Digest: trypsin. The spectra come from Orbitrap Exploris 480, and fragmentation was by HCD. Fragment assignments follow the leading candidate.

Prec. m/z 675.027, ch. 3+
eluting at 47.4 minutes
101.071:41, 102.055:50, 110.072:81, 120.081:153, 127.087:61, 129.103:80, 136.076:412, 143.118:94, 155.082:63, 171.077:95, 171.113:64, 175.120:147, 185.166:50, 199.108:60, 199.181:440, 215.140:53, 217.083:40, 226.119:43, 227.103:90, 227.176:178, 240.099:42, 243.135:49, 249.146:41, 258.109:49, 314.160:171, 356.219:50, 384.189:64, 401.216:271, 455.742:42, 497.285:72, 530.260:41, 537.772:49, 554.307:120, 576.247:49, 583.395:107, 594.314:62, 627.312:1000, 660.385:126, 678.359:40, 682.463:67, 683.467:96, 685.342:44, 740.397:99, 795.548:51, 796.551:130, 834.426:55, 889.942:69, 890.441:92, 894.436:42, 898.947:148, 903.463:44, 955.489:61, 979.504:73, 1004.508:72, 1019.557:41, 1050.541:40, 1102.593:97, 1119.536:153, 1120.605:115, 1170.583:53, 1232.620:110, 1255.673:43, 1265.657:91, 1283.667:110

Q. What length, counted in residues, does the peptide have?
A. A total of 17 residues.

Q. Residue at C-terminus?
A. Arginine [R].

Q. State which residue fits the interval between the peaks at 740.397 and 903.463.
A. With a residue mass of 163.063, tyrosine (Y) matches the gap of 163.066.

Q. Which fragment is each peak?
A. 175.12 (y1), 401.22 (y3), 530.26 (y4), 627.31 (y5), 314.16 (y5^2), 740.40 (y6), 903.46 (y7), 1004.51 (y8), 1119.54 (y9), 1232.62 (y10), 685.34 (y11^2), 834.43 (y14^2), 898.95 (y15^2), 955.49 (y16^2), 227.18 (b2), 356.22 (b3), 1019.56 (b9), 1120.61 (b10), 1283.67 (b11), 384.19 (y3-NH3), 889.94 (y15-H2O^2), 890.44 (y15-NH3^2), 1102.59 (b10-H2O), 1265.66 (b11-H2O), 199.18 (a2), 1255.67 (a11), 199.11 (int(PE-CO)), 215.14 (int(IE-CO)), 217.08 (int(DT)), 227.10 (int(PE)), 243.14 (int(IE)), 102.06 (Imm-E), 110.07 (Imm-H), 136.08 (Imm-Y)

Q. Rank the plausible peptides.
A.
1) IIELANHLDTYIPEPER, 99%

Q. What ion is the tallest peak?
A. The peak at m/z 627.312 is the ion y5, which here means the last 5 residues (PEPER), charge 1+.